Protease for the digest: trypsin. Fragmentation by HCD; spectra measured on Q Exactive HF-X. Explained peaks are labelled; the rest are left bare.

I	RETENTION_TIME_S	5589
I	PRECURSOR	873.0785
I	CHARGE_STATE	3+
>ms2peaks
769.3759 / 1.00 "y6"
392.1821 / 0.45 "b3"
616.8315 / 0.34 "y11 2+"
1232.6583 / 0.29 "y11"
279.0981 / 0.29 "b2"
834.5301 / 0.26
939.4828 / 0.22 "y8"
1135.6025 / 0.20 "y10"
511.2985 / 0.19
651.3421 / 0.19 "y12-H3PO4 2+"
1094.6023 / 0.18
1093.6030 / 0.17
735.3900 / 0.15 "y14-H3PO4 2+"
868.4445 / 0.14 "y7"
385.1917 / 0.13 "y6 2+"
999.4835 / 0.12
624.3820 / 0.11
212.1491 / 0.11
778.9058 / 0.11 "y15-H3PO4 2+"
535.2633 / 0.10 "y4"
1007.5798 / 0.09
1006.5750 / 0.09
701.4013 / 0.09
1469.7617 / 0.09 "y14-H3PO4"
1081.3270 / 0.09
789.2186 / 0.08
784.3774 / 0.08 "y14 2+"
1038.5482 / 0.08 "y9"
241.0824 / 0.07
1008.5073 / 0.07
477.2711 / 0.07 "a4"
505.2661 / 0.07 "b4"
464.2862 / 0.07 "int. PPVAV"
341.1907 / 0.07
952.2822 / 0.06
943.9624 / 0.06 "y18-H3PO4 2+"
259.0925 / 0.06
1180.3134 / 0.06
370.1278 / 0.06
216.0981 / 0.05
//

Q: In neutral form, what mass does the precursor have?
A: Evaluating 3 × (m/z − 1.00728) gives 2616.214 Da.

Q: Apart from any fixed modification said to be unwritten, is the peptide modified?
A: Reportable modification: yes; phosphorylation on S12.

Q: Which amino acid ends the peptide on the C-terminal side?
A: R = arginine.

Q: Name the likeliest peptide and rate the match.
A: YDLIQNSESPAS[Phospho]PPVAVPHSWSR (prob. 0.99)

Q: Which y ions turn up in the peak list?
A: y4, y6, y7, y8, y9, y10, y11 and y14.

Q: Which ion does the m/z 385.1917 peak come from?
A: The ion at m/z 385.1917 is y6 2+, corresponding to the last 6 residues (PHSWSR), charge 2+.

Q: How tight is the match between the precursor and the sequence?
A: Referenced to the computed m/z of 873.0743, the error is +4.8 ppm.